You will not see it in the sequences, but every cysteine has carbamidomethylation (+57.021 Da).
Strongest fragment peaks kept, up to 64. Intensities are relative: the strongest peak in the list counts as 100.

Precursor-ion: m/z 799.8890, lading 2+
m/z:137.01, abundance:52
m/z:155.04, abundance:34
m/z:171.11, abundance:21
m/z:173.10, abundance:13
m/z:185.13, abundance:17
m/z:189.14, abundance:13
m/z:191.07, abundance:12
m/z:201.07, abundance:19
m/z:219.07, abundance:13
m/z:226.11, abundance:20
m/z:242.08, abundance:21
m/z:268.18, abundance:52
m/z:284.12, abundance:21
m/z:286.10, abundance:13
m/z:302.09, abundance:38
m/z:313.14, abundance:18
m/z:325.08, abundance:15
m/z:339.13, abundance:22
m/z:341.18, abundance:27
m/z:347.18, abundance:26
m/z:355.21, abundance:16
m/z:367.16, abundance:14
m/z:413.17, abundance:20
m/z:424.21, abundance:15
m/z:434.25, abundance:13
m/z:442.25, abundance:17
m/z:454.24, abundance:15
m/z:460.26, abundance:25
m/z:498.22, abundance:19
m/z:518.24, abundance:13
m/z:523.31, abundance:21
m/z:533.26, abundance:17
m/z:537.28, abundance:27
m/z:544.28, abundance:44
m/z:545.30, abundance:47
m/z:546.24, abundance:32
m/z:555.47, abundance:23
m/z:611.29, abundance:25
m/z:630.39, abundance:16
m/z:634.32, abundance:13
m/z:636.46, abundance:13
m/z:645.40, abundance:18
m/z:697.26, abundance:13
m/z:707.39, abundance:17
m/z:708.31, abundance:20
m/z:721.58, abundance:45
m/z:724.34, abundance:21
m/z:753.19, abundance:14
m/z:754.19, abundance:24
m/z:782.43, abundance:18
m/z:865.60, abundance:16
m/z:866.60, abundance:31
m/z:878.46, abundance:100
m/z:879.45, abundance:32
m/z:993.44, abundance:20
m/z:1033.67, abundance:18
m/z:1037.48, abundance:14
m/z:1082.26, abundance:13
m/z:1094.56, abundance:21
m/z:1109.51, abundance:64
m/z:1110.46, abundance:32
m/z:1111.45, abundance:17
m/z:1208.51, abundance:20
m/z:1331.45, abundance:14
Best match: MSTANTDPFK[+8.0142]DDLK[+8.0142] (99%)
Mods: a heavy SILAC label on K10 and a heavy SILAC label on K14
Calculated mass: 1597.7629 Da
Mass error: +0.4 ppm
Matched intensity: 30%
Measured neutral mass: 1597.763 Da
Order taken from the database: M1-S2, T3-A4, P8-F9
Interpreted peaks: y1 at 155.04, y2 at 268.18, y4 at 498.22, y5 at 634.32, y7 at 878.46, y8 at 993.44, y9 at 1094.56, y10 at 1208.51, b2 at 219.07, b12 at 1331.45, y1-H2O at 137.01, b2-H2O at 201.07, b3-H2O at 302.09, a2 at 191.07, y7 isotope at 879.45

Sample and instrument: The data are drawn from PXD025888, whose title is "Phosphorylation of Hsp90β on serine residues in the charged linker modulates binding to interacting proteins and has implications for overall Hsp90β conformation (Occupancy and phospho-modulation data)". The sample material stems from Homo sapiens. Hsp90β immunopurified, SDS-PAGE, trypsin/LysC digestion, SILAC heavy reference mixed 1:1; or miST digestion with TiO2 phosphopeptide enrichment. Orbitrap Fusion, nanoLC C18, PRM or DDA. The data come from Orbitrap Fusion. Fragment m/z values are accurate only to about 0.5.